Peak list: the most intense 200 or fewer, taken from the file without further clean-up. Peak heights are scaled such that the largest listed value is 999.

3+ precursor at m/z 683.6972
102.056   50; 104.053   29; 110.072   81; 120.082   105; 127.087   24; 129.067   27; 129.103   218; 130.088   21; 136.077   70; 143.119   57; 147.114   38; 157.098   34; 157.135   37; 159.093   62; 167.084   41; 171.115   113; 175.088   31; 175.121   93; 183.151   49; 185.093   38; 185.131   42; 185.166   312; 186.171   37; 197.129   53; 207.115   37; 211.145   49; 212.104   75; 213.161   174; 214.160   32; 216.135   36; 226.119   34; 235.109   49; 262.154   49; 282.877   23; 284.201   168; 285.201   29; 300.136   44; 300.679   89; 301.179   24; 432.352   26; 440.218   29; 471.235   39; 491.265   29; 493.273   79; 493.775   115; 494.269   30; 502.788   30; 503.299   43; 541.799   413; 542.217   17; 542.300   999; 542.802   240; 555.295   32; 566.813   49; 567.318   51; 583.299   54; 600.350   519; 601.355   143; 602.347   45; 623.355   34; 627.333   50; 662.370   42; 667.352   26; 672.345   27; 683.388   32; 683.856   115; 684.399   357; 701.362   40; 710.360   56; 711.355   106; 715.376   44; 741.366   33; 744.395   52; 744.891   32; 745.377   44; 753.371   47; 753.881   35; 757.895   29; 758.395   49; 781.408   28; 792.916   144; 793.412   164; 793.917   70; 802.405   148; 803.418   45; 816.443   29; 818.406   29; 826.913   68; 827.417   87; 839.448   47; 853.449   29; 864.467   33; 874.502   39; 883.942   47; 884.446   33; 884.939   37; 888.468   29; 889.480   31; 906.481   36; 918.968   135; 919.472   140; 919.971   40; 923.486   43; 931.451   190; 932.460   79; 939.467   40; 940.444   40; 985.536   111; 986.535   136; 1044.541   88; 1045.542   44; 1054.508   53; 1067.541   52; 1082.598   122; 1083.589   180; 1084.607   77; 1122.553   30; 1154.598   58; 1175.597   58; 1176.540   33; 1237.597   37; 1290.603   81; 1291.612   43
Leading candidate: VLALFSKDMLESDPQISR
Conf.: 99%
Not ruled out: nothing close
Precursor mass error: +4.2 ppm
Explained intensity: 33%
Bond coverage: 14 of 17
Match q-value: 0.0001
From protein: Disulfide reductase (C3Y92_00565, A0A4P6HJ47)
Position in protein: 561-578
Precursor neutral mass: 2048.070 Da
Stretches of unproven order: V1-L2, S6-K7, Q15-I16
Interpreted peaks:
imm. E: 102.056
imm. M: 104.053
imm. F: 120.082
y1: 175.121
a2: 185.166
a2 M+1: 186.171
b2: 213.161
y2: 262.154
b3: 284.201
y5++: 300.679
y5++ M+1: 301.179
b9-H2O++: 494.269
y4: 503.299
y5: 600.350
y5 M+1: 601.355
y6: 715.376
y13++: 753.371
y7: 802.405
y14-NH3++: 818.406
y14++: 826.913
y14++ M+1: 827.417
b8: 874.502
y16++: 918.968
y16++ M+1: 919.472
y16++ M+2: 919.971
y8: 931.451
y8 M+1: 932.460
y9: 1044.541
y9 M+1: 1045.542
y10: 1175.597
y11: 1290.603
y11 M+1: 1291.612

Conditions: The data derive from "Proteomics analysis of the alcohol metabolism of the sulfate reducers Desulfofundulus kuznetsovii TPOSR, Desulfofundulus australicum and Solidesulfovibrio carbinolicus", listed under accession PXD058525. Sample details: material: cells; genotype: wild type; treatment: electron donor: methanol; dose: 20 mM; medium: sulfate basal medium with cobalt and vitamin B12; time: mid-exponential phase. Digest: trypsin. Note that the data were acquired on Orbitrap Exploris 480 with HCD fragmentation.